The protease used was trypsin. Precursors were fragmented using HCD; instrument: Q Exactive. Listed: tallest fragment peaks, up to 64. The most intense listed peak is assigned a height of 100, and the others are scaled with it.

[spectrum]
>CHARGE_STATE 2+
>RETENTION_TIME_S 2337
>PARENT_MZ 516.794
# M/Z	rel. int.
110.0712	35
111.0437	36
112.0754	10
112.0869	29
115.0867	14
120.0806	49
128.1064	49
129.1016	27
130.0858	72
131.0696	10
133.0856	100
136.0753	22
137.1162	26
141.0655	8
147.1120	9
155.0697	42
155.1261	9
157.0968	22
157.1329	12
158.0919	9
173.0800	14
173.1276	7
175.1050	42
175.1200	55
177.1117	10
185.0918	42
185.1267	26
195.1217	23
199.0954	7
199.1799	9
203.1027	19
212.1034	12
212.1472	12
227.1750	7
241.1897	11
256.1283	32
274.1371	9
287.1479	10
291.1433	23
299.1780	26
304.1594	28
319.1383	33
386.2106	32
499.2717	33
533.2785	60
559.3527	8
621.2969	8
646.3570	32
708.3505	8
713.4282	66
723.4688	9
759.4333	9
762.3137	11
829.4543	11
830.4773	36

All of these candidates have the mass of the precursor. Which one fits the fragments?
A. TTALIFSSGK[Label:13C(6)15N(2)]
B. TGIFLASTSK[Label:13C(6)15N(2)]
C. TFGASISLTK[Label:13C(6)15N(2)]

Candidate A: TTALIFSSGK[Label:13C(6)15N(2)]. Totals of matched b and y ions: 9 for A, 1 for B and 1 for C.

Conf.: 99%
Ion assignments:
120.0806	immonium F
137.1162	y1-H2O
155.1261	y1
175.1050	a2
185.0918	b2-H2O
195.1217	y2-NH3
203.1027	b2
212.1472	y2
256.1283	b3-H2O
274.1371	b3
299.1780	y3
386.2106	y4
533.2785	y5
646.3570	y6
830.4773	y8